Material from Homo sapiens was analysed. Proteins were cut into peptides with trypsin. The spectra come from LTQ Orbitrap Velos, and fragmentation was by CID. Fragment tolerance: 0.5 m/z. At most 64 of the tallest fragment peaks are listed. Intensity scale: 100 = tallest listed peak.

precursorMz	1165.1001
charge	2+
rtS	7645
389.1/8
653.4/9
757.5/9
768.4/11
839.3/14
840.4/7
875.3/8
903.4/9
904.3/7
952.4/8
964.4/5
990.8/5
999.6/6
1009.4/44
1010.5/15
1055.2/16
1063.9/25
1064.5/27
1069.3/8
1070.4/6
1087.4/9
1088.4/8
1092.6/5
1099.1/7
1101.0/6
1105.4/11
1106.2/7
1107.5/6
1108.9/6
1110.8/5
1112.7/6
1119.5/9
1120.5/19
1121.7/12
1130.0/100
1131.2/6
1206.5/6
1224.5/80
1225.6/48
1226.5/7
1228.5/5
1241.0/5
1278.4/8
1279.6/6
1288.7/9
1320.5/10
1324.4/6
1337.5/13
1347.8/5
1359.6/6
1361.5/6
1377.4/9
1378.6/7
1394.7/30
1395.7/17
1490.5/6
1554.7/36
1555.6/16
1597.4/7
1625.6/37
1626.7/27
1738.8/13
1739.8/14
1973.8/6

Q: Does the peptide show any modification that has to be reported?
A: Yes. Reportable: carbamidomethylation on C8 and a heavy SILAC label on K22.

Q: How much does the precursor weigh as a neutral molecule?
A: First m/z − 1.00728, then × 2: 2328.186 Da.

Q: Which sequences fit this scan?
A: TTPYQIAC(cam)GISQGLADNTVIAK(+8) - confident, 99%

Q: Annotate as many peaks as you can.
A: 653.4 y6 | 768.4 y7 | 839.3 y8 | 840.4 y8 M+1 | 952.4 y9 | 964.4 a9 | 1009.4 y10 | 1010.5 y10 M+1 | 1064.5 y20 2+ | 1087.4 b10-H2O | 1105.4 b10 | 1106.2 b10 M+1 | 1119.5 y11-H2O | 1120.5 y11-NH3 | 1121.7 y11-NH3 M+1 | 1206.5 y12-H2O | 1224.5 y12 | 1225.6 y12 M+1 | 1320.5 b12 | 1337.5 y13 | 1359.6 b13-H2O | 1377.4 b13 | 1394.7 y14 | 1395.7 y14 M+1 | 1490.5 b14 | 1554.7 y15 | 1555.6 y15 M+1 | 1625.6 y16 | 1626.7 y16 M+1 | 1738.8 y17 | 1739.8 y17 M+1 | 1973.8 b19-NH3

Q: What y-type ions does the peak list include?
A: y6, y7, y8, y9, y10, y12, y13, y14, y15, y16, y17 and y20.